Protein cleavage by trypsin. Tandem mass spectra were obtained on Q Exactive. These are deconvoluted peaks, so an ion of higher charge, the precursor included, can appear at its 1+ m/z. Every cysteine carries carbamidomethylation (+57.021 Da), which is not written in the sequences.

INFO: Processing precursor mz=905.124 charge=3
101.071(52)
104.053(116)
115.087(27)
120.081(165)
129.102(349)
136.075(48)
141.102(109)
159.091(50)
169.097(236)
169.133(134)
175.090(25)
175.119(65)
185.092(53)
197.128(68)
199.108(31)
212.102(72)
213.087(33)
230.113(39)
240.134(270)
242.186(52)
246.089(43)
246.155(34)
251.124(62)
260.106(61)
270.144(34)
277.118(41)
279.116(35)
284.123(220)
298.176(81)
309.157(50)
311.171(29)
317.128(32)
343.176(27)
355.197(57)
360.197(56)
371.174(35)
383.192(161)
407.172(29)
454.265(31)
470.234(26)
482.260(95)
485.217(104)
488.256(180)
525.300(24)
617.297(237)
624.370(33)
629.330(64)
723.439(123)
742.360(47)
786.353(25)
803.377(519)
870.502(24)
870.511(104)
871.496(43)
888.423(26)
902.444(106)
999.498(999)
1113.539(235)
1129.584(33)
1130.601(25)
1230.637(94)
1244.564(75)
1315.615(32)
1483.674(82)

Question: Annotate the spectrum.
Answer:
- imm(Q), 101.071
- imm(M), 104.053
- imm(F), 120.081
- internal PA-CO, 141.102
- imm(W), 159.091
- internal PA, 169.097
- y1, 175.119
- b4-NH3++, 197.128
- internal TP, 199.108
- internal NP, 212.102
- internal QT, 230.113
- internal PAA, 240.134
- b2, 242.186
- internal MN, 246.089
- y2, 246.155
- internal MQ, 260.106
- internal TPA, 270.144
- internal FM, 279.116
- internal PAD, 284.123
- y5++, 309.157
- internal NPV, 311.171
- internal AMN, 317.128
- y3-NH3, 343.176
- y3, 360.197
- internal PAAM, 371.174
- internal PADV, 383.192
- internal FMQ, 407.172
- internal PADVV, 482.260
- internal PAAMN, 485.217
- y4, 488.256
- b5, 525.300
- y5, 617.297
- b6, 624.370
- internal PADVVF, 629.330
- b7, 723.439
- y13++, 742.360
- y6-NH3, 786.353
- y6, 803.377
- b8, 870.511
- y7, 902.444
- y8, 999.498
- y9, 1113.539
- b11, 1230.637
- y10, 1244.564
- y11, 1315.615

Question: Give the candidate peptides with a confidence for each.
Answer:
* KLPADVVFMQTPAAMNPVWEQNAR, very strong

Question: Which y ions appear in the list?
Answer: y1, y2, y3, y4, y5, y6, y7, y8, y9, y10, y11 and y13.